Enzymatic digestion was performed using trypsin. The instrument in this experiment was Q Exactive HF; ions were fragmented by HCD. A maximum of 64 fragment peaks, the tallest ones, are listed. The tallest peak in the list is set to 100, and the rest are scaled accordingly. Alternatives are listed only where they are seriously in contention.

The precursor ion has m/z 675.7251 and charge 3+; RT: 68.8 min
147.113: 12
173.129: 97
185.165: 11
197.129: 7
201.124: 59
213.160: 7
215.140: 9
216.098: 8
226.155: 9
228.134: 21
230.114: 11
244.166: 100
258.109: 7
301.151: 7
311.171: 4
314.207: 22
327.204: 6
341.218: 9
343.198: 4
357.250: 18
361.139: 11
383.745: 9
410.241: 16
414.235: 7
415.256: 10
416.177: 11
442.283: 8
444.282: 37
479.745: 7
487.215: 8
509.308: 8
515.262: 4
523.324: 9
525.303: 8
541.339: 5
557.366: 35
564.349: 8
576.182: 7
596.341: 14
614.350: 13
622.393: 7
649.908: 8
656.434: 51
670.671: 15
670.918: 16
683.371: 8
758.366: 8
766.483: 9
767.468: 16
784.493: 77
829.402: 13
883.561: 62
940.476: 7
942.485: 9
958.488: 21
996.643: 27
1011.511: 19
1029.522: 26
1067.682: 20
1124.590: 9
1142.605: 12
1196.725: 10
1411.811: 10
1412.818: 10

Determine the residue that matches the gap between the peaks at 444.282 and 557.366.
The interval measures 113.084 and matches leucine or isoleucine (L/I), residue mass 113.084.

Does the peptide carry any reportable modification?
None.

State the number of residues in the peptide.
A total of 19 residues.

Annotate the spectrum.
147.113 y1; 244.166 y2; 357.250 y3; 444.282 y4; 557.366 y5; 656.434 y6; 784.493 y7; 883.561 y8; 442.283 y8 2+; 996.643 y9; 1067.682 y10; 1196.725 y11; 1411.811 y13; 201.124 b2; 314.207 b3; 415.256 b4; 614.350 b6; 958.488 b9; 1029.522 b10; 1142.605 b11; 226.155 y2-H2O; 766.483 y7-H2O; 767.468 y7-NH3; 383.745 y7-H2O 2+; 525.303 b5-H2O; 596.341 b6-H2O; 683.371 b7-H2O; 940.476 b9-H2O; 1011.511 b10-H2O; 1124.590 b11-H2O; 173.129 a2; 185.165 internal-LV-CO; 197.129 internal-LT-H2O; 213.160 internal-LV; 215.140 internal-LT; 216.098 internal-SQ; 228.134 internal-VQ; 230.114 internal-TQ; 258.109 internal-QE; 301.151 internal-TQA; 327.204 internal-VQV; 341.218 internal-LVQ; 343.198 internal-LTQ; 414.235 internal-LTQA; 416.177 internal-ASQE; 1412.818 y13 iso1

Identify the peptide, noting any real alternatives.
SILTQASQEALVQVLSLPK [0.99]